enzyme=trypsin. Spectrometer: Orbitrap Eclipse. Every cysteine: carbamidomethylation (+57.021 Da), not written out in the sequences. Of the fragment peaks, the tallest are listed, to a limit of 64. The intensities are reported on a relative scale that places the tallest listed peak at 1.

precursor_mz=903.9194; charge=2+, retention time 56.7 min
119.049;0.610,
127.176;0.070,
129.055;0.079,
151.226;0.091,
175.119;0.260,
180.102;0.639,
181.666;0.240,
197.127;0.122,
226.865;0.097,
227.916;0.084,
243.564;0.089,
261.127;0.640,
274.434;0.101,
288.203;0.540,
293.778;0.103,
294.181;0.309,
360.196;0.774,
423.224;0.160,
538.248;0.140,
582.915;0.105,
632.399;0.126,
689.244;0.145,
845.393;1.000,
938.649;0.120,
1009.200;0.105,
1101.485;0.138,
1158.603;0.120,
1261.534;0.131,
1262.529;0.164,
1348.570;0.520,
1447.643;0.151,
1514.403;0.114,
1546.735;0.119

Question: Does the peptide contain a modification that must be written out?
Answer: Yes. Modification(s): oxidation on M2.

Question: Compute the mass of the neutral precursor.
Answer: First m/z − 1.00728, then × 2: 1805.824 Da.

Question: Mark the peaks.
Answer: 175.12: y1, 197.13: b2-CH4SO, 261.13: b2, 288.20: y2, 360.20: b3, 845.39: y7, 1261.53: y10, 1262.53: y10 isotope, 1348.57: y11, 1447.64: y12

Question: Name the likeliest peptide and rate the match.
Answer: LM[Oxidation]VVSCQQPGQCDIR (firm, 99%)

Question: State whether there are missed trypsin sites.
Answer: Zero missed sites.